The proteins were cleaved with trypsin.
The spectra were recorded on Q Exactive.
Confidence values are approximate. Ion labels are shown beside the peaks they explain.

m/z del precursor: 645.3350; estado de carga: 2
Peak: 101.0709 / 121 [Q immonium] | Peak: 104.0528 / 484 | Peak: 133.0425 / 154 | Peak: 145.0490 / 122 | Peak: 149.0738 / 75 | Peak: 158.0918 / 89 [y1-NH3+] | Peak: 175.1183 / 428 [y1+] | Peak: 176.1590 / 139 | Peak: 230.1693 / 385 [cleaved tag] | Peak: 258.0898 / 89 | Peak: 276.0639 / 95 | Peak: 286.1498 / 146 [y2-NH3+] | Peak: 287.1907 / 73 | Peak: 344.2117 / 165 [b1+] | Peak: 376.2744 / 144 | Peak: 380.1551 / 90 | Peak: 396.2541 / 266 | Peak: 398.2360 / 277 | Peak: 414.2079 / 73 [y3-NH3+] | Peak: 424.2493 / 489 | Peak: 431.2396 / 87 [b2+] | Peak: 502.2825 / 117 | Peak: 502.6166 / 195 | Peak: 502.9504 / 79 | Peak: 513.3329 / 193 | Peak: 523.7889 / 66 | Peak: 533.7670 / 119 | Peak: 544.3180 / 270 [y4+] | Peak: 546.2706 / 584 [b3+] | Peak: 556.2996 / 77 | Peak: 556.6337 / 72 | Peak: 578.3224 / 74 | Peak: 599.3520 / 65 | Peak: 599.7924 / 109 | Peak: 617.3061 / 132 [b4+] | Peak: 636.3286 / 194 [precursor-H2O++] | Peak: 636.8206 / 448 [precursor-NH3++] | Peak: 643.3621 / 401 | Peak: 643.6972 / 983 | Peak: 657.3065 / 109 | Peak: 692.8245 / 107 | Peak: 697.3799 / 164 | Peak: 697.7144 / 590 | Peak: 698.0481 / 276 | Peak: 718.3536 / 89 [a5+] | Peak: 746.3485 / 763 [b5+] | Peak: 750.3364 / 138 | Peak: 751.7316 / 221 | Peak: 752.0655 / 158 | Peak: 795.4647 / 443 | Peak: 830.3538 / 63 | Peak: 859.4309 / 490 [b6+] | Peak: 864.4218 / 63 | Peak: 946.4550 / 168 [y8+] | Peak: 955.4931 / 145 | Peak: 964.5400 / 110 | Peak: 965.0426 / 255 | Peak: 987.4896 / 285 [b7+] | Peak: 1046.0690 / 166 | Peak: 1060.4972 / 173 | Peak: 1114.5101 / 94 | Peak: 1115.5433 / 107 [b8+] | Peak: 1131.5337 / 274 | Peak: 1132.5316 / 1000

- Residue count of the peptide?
  9 residues in total.

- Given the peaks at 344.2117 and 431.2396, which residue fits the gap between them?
  The spacing of 87.0279 matches serine (S), whose residue mass is 87.0320.

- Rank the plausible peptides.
  - (tmt)-NSDAEIQQR (99%)

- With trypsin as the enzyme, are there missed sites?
  Missed sites: 0.

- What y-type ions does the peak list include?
  y1, y4 and y8.

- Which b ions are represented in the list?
  b1, b2, b3, b4, b5, b6, b7 and b8.

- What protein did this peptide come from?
  AP-2 complex subunit alpha (NEMVEDRAFT_v1g236331, A7RH33), residues 570 to 578.